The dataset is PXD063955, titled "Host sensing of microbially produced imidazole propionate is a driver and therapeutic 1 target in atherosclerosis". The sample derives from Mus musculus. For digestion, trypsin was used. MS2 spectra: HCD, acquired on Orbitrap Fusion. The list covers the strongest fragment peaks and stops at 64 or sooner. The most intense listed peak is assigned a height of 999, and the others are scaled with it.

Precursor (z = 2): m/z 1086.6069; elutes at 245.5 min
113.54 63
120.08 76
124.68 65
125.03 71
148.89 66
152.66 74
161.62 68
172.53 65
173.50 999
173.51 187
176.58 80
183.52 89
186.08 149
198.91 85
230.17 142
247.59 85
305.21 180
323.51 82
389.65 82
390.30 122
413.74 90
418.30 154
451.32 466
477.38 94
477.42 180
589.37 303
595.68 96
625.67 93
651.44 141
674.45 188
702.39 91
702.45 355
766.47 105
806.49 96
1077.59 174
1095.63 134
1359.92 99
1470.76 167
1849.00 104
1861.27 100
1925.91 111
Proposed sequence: (tmtpro)-LGNLPYDVTEDSIK(tmtpro)
Estimated confidence: 0.99
Mods: a TMTpro tag on the N-terminus and a TMTpro tag on K14
Elemental formula: C85[13C]14H160N18[15N]4O31
Monoisotopic mass: 2171.1971 Da
Precursor error: +1.0 ppm
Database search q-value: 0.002
Protein match: Eukaryotic translation initiation factor 4B (Eif4b, Q8BGD9)
Order not shown by the fragments: G2-N3, P5-D7, V8-E10, S12-I13
Ions assigned:
mz,ion
451.32,y1
651.44,y3
766.47,y4
1095.63,y7
1470.76,y10
418.30,b1
589.37,b3
702.45,b4
1077.59,b7
390.30,a1
674.45,a4
305.21,cleaved tag